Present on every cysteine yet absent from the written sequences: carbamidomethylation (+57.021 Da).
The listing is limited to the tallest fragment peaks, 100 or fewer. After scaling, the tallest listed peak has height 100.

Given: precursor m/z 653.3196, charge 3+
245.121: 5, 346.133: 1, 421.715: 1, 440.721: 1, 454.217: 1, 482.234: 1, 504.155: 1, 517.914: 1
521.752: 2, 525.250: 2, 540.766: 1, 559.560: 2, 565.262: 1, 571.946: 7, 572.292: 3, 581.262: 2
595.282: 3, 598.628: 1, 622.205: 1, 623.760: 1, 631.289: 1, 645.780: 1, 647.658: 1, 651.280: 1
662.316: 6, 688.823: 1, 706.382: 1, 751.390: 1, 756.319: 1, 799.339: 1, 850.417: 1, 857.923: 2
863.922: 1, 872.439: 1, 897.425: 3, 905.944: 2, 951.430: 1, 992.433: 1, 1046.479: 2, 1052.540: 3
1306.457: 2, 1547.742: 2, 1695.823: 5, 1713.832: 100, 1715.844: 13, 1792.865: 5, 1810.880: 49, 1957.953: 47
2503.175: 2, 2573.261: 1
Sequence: FPPADQLHTAETNEFLK
Est. probability: 0.90
Close rivals: -
Chemical formula: C89H132N22O28
Calculated monoisotopic mass: 1956.9581 Da
Mass error: -10.8 ppm
Cleavages seen: 4 of 16
Protein match: lysine--tRNA ligase (PDIGIT_LOCUS15508, A0A9W4XSU1)
Position in protein: 416-432
Organism: Periconia digitata
Fragment matches: y6 751.390, y7(2+) 440.721, y15 1713.832, y15(3+) 571.946, y16 1810.880, y16(2+) 905.944, y15-H2O 1695.823, y16-H2O 1792.865, b11-H2O(2+) 595.282, b16-H2O(2+) 897.425, p 1957.953, internal PADQLH 662.316

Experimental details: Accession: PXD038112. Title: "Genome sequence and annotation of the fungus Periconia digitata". Sample source (organism): Periconia digitata. Recorded for this sample: strain: Y3 (CNCM I-4278); material: mycelium. Cleavage enzyme: trypsin. Spectrometer: timsTOF Pro.